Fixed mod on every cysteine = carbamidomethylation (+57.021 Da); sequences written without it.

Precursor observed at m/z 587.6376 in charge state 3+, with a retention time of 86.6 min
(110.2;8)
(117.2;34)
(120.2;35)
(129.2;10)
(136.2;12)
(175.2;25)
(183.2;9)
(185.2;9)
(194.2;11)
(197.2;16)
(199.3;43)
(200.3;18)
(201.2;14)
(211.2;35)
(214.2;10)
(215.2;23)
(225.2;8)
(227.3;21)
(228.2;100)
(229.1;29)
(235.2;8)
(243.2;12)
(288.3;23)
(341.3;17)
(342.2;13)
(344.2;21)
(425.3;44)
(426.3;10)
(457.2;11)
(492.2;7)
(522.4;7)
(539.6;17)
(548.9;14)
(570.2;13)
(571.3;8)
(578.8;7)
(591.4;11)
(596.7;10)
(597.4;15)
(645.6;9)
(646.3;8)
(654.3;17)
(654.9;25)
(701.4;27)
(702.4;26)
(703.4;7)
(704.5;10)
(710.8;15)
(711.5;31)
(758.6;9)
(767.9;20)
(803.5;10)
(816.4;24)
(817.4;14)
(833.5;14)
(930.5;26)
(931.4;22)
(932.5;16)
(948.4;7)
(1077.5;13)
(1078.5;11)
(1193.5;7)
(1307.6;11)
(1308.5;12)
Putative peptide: VQILDDFNDLYHLR
Assignment confidence: near certain
Other candidates: none
Mods: none | Calculated monoisotopic mass: 1759.8893 Da | Error: +0.9 ppm | Stretches of unproven order: V1-Q2, L10-Y11
Peak annotations: 175.2 (y1+) | 288.3 (y2+) | 425.3 (y3+) | 701.4 (y5+) | 816.4 (y6+) | 930.5 (y7+) | 1077.5 (y8+) | 539.6 (y8++) | 596.7 (y9++) | 1307.6 (y10+) | 654.3 (y10++) | 710.8 (y11++) | 228.2 (b2+) | 341.3 (b3+) | 570.2 (y4-H2O+) | 211.2 (b2-NH3+) | 110.2 (H immonium) | 120.2 (F immonium) | 136.2 (Y immonium) | 426.3 (y3+ isotope) | 817.4 (y6+ isotope) | 1078.5 (y8+ isotope)

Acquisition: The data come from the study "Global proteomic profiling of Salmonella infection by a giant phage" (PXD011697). The specimen is from Salmonella phage SPN3US. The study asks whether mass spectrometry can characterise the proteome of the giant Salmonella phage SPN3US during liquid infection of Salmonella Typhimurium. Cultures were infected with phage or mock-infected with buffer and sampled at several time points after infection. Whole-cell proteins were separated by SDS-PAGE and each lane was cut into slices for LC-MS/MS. Sample details: material: cells; medium: M9CA medium with glucose. Digested with trypsin. Mass spectrometer: Orbitrap Fusion Lumos. Fragments were measured at unit resolution, so match them within 0.5 m/z.